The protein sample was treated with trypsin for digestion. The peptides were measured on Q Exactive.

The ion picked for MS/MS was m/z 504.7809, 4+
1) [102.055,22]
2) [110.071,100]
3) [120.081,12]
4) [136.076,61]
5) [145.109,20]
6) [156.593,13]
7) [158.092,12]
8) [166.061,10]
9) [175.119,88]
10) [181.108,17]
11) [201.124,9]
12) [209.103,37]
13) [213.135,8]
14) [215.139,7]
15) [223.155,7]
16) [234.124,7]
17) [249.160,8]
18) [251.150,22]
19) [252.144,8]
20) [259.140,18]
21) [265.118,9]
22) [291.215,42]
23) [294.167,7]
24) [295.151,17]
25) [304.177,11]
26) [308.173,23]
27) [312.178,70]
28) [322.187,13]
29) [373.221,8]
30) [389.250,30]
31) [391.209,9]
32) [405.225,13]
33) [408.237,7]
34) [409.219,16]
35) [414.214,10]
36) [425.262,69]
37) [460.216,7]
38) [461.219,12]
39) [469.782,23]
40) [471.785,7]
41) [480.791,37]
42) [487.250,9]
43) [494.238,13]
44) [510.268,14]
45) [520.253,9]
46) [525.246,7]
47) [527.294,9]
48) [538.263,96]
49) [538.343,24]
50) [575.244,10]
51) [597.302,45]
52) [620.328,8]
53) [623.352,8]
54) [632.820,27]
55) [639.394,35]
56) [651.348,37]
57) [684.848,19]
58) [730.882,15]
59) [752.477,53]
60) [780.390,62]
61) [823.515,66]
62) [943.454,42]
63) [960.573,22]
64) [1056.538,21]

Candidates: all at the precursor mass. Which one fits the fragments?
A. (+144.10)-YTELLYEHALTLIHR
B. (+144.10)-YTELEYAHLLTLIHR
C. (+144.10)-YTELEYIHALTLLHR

Select C ((+144.10)-YTELEYIHALTLLHR). Matches among the b and y ions: 18 for A, 15 for B and 20 for C.

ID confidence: confident
Annotation:
imm. E	102.06
imm. H	110.07
imm. Y	136.08
cleaved tag	145.11
y(2)++	156.59
y(1)-NH3+	158.09
y(1)+	175.12
int HA-CO	181.11
int HA	209.10
y(3)++	213.14
int LT	215.14
int IH-CO	223.16
int IH	251.15
y(2)-H2O+	294.17
y(2)-NH3+	295.15
b(1)+	308.17
y(2)+	312.18
int IHA	322.19
b(2)-H2O+	391.21
y(3)-NH3+	408.24
b(2)+	409.22
int YIH	414.21
y(3)+	425.26
y(8)-H2O++	471.79
y(8)++	480.79
a(3)+	510.27
b(3)-H2O+	520.25
b(3)+	538.26
y(4)+	538.34
b(8)++	597.30
a(4)+	623.35
b(9)++	632.82
y(5)+	639.39
b(4)+	651.35
b(11)-H2O++	730.88
y(6)+	752.48
b(5)+	780.39
y(7)+	823.52
b(6)+	943.45
y(8)+	960.57
b(7)+	1056.54